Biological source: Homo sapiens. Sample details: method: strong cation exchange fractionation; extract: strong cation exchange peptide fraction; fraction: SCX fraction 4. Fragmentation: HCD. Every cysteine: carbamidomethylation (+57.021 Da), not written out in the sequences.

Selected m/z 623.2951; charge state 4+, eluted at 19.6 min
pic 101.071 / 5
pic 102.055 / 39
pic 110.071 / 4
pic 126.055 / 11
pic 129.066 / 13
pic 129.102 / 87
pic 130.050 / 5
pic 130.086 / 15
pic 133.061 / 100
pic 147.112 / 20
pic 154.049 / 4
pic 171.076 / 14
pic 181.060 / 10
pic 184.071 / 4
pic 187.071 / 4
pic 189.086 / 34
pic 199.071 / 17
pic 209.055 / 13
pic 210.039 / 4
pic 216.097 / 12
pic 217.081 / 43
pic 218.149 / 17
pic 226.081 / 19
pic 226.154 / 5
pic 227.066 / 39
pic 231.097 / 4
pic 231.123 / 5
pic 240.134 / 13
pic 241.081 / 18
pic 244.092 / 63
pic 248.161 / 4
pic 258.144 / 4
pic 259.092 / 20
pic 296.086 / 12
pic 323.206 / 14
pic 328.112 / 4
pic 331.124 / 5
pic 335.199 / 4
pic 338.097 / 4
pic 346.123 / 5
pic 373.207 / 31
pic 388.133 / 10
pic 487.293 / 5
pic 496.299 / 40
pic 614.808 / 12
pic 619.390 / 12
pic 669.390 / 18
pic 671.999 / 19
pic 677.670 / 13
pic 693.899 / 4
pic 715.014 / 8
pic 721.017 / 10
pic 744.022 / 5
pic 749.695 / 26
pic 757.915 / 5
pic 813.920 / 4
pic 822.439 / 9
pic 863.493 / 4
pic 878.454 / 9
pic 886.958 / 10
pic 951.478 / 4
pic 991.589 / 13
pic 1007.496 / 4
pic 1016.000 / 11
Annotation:
- y1-H2O, 129.10
- b2, 244.09
- y9++, 496.30
- b2-NH3, 227.07
- immonium E, 102.06
- y3, 373.21
- y19+++, 749.70
- y1, 147.11
- b2-H2O, 226.08
- y6, 669.39
- y1-NH3, 130.09
- PPK internal, 323.21
- y9, 991.59
- y17+++, 677.67
- PPKPAK internal, 619.39
- a2, 216.10
- y17++, 1016.00
- y15++, 886.96
- EEE internal, 388.13
- y15-NH3++, 878.45
- y14++, 822.44
- SEE internal, 346.12
- y13++, 757.92
- y9-H2O++, 487.29
- b3, 331.12
- immonium Q, 101.07
- y14-NH3++, 813.92
- y6++, 335.20
- y2-H2O, 258.14
- y16++, 951.48
- immonium H, 110.07
- SEE-H2O internal, 328.11
- y17-NH3++, 1007.50
Possible sequences: {"DQSEEEEEEEKHPPKPAKPEK": "99%"}
PTMs: none; Calculated mass: 2489.1558 Da; Mass error: -1.8 ppm; Bond coverage: 11 of 20; Source protein: ATP-binding cassette sub-family F member 1 (ABCF1, Q8NE71); Residues: 138-158; Neutral mass: 2489.151 Da